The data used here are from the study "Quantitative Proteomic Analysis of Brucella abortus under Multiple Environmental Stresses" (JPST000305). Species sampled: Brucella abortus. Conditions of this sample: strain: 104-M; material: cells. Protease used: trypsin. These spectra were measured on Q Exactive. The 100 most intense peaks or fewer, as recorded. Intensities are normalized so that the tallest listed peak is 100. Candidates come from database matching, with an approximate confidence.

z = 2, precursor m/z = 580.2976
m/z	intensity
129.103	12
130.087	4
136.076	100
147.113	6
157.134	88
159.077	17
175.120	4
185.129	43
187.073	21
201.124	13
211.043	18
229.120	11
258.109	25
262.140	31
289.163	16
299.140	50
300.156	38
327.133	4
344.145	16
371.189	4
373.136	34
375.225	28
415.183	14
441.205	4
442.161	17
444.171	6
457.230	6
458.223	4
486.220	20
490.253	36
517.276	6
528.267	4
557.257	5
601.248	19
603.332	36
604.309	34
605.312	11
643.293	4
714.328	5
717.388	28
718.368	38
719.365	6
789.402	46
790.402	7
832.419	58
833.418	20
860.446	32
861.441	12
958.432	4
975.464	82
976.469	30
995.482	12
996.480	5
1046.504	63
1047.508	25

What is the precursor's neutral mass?
1158.581 Da, which is the difference m/z − 1.00728 multiplied by 2.

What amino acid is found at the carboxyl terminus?
K, that is, lysine.

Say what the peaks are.
157.134 = a2 | 975.464 = y9 | 1046.504 = y10 | 789.402 = y7 | 185.129 = b2 | 300.156 = b3 | 718.368 = y6 | 603.332 = y5 | 490.253 = y4 | 373.136 = int DAAD | 860.446 = y8 | 262.140 = y2 | 976.469 = y9 13C | 375.225 = y3 | 258.109 = int ADA | 1047.508 = y10 13C | 187.073 = int AD | 159.077 = int AD-CO | 344.145 = int DID | 415.183 = int ADID | 201.124 = int DI-CO | 129.103 = y1-H2O | 861.441 = y8 13C | 229.120 = int DI | 790.402 = y7 13C | 147.113 = y1 | 457.230 = int DIDI | 719.365 = y6 13C | 557.257 = b6 | 130.087 = y1-NH3 | 958.432 = y9-NH3 | 371.189 = b4

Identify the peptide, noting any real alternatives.
IADAADIDIDK
Estimated probability: 99%
Another precursor seems to contribute: YYDLSVENR (2+, m/z 579.78): 175.120 = y1 | 289.163 = y2 | 327.133 = b2 | 442.161 = b3 | 517.276 = y4 | 604.309 = y5 | 717.388 = y6 | 832.419 = y7 | 995.482 = y8